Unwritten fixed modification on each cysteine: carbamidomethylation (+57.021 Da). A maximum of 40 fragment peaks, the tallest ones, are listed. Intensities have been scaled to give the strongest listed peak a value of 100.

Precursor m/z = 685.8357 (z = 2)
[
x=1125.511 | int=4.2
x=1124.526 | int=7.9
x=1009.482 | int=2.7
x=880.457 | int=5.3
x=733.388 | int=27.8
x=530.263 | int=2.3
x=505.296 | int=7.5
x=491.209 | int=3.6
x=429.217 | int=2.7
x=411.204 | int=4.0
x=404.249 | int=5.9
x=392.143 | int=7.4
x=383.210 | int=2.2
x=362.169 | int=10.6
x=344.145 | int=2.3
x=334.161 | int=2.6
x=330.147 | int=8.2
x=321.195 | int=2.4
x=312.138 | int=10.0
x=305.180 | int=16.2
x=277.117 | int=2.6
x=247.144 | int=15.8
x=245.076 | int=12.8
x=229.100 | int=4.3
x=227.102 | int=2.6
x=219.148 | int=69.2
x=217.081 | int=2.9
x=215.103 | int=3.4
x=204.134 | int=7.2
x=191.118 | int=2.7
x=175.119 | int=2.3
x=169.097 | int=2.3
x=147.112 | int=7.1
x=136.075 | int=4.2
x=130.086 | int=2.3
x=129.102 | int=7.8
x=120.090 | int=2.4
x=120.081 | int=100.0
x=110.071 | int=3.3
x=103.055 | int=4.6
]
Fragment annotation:
y1 +K	147.11
y2 +G	204.13
y3 +T	305.18
y4 +V	404.25
y5 +T	505.30
y7 +PM	733.39
y8 +F	880.46
y10 +DE	1124.53
b2 +FV	247.14
b3 +D	362.17
b4 +E	491.21
y1-H2O	129.10
y1-NH3	130.09
a2	219.15
internal VD	215.10
internal DE-CO	217.08
internal PM	229.10
internal DE	245.08
internal EF	277.12
internal PMT-H2O	312.14
internal PMT	330.15
internal VDE	344.15
internal DEF	392.14
internal PMTV	429.22
internal PMTVT	530.26
immonium F	120.08
Best hit: FVDEFPMTVTGK
Confidence in the match: 99%
Also possible: none
Mods: none | Formula: C63H95N13O19S | Precursor error: -1.4 ppm | Matched intensity: 89% | Cleavages seen: 9 of 11 | Order taken from the database: F1-V2, P6-M7

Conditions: The digesting enzyme was trypsin. Note that the data were acquired on Q Exactive with HCD fragmentation.